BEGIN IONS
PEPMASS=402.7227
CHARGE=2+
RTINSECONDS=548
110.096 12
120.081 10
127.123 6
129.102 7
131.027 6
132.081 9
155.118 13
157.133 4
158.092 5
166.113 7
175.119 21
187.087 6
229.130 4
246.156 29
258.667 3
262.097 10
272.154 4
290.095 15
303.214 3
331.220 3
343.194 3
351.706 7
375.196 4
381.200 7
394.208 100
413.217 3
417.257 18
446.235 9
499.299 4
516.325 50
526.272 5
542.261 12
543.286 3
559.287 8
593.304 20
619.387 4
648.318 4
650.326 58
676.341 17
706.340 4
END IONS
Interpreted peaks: 175.119 y(1) +R; 246.156 y(2) +A; 375.196 y(3) +E; 446.235 y(4) +A; 593.304 y(5) +F; 650.326 y(6) +G; 155.118 b(1) +[Delta:H(2)C(2)]-K; 559.287 b(5); 158.092 y(1)-NH3; 229.130 y(2)-NH3; 413.217 b(4)-NH3; 542.261 b(5)-NH3; 127.123 a(1); 394.208 precursor-NH3^2; 120.081 imm F
Potential peptides:
* [Delta:H(2)C(2)]-KGFAEAR (confidence 90%)
Modified residues: an acetaldehyde adduct on the N-terminus
Matched intensity: 58%
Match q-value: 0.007
Order not shown by the fragments: none

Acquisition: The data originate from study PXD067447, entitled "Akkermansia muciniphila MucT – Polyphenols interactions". This one is from Akkermansia muciniphila ATCC BAA-835. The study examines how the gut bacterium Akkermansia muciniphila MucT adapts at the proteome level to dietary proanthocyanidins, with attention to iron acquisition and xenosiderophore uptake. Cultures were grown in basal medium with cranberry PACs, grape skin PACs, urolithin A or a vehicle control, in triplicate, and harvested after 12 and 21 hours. The sample: strain: MucT (ATCC BAA-835); material: cells; medium: basal medium; treatment: vehicle control; time: 12 h. Digestion was done with trypsin. Spectra were acquired by HCD fragmentation; the instrument was Orbitrap Exploris 480.